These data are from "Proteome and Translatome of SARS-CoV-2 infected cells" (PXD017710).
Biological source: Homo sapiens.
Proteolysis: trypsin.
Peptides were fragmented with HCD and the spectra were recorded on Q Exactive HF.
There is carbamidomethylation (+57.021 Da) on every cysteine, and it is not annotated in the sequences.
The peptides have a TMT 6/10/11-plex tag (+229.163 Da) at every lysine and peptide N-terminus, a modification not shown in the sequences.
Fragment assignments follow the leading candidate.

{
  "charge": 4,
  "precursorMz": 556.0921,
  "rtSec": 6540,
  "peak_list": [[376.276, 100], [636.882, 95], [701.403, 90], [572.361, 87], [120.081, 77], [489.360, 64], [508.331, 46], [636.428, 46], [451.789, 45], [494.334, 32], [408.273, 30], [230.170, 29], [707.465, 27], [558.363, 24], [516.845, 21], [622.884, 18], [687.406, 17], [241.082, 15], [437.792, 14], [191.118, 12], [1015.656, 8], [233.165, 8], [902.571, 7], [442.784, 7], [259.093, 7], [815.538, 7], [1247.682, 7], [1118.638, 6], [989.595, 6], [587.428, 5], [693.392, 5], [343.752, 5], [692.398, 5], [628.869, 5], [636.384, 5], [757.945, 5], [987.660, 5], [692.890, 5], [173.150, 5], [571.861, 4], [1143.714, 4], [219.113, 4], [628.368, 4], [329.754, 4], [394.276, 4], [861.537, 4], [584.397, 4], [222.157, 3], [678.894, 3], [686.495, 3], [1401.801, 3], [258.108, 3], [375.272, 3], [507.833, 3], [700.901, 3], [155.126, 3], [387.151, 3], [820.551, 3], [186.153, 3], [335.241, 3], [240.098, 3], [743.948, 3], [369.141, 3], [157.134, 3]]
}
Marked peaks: 376.276 is y1, 489.360 is y2, 636.428 is y3, 707.465 is y4, 820.551 is y5, 587.428 is b1, 686.495 is b2, 343.752 is b2²⁺, 815.538 is b3, 408.273 is b3²⁺, 902.571 is b4, 451.789 is b4²⁺, 1015.656 is b5, 508.331 is b5²⁺, 1143.714 is b6, 572.361 is b6²⁺, 636.882 is b7²⁺, 1401.801 is b8, 701.403 is b8²⁺, 757.945 is b9²⁺, 335.241 is b2-NH3²⁺, 442.784 is b4-H2O²⁺, 628.368 is b7-NH3²⁺, 692.398 is b8-H2O²⁺, 692.890 is b8-NH3²⁺, 987.660 is a5, 191.118 is internal-AF-CO, 219.113 is internal-AF, 240.098 is internal-QE-H2O, 241.082 is internal-EE-H2O, 258.108 is internal-QE, 259.093 is internal-EE, 369.141 is internal-QEE-H2O, 387.151 is internal-QEE, 120.081 is imm. F, 230.170 is whole tag, 628.869 is b7-NH3²⁺+i, 693.392 is b8-NH3²⁺+i
Peptide: KVESLQEEIAFLK
Estimated confidence: 99%
Formula: C94[13C]12H176N19[15N]3O28 | Monoisotopic mass: 2220.3338 Da | Bonds covered: 12 of 12 | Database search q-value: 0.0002 | Source protein: Vimentin (VIM, P08670) | Position in protein: 223-235 | Organism: Homo sapiens | Measured neutral mass: 2220.339 Da | Residues the ladder does not order: none